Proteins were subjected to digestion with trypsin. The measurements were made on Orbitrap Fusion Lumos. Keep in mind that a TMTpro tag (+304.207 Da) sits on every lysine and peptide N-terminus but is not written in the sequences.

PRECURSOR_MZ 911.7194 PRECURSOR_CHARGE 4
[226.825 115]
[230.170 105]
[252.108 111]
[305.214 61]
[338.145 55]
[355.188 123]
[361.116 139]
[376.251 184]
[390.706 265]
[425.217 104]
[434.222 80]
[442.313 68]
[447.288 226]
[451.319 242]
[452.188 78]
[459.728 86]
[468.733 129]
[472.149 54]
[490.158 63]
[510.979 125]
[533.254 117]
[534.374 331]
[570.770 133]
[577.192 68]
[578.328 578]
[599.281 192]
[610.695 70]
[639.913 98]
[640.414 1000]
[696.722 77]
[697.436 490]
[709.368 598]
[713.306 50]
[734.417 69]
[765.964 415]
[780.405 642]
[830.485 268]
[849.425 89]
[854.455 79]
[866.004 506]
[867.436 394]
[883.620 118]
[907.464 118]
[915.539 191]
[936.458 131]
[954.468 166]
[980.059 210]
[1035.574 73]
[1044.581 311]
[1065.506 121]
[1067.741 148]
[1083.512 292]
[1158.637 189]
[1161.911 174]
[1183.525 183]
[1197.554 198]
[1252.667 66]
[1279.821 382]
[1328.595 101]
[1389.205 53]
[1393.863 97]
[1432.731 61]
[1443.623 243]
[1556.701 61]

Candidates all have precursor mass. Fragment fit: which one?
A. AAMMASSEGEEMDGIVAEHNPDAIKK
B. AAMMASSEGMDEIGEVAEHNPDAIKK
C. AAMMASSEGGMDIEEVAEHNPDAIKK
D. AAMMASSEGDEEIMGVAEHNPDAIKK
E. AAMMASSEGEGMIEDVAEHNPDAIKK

Answer: C

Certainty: 99%
Peak identities: 252.108 is int(HN) | 305.214 is whole tag | 338.145 is int(AEH) | 361.116 is int(GGMD) | 376.251 is b1 | 442.313 is y2^2 | 447.288 is b2 | 451.319 is y1 | 452.188 is int(AEHN) | 510.979 is y8^3 | 534.374 is y4^2 | 578.328 is b3 | 610.695 is y11^3 | 640.414 is y6^2 | 696.722 is y13^3 | 697.436 is y7^2 | 709.368 is b4 | 734.417 is y14^3 | 765.964 is y8^2 | 780.405 is b5 | 830.485 is y9^2 | 849.425 is b6-H2O | 854.455 is y18^3 | 866.004 is y10^2 | 867.436 is b6 | 883.620 is y2 | 907.464 is prec-NH3^4 | 915.539 is y11^2 | 936.458 is b7-H2O | 954.468 is b7 | 980.059 is y12^2 | 1035.574 is y13-H2O^2 | 1044.581 is y13^2 | 1065.506 is b8-H2O | 1067.741 is y4 | 1083.512 is b8 | 1158.637 is y15^2 | 1197.554 is b10 | 1252.667 is y17^2 | 1279.821 is y6 | 1328.595 is b11 | 1389.205 is y20^2 | 1393.863 is y7 | 1432.731 is y21^2 | 1443.623 is b12 | 1556.701 is b13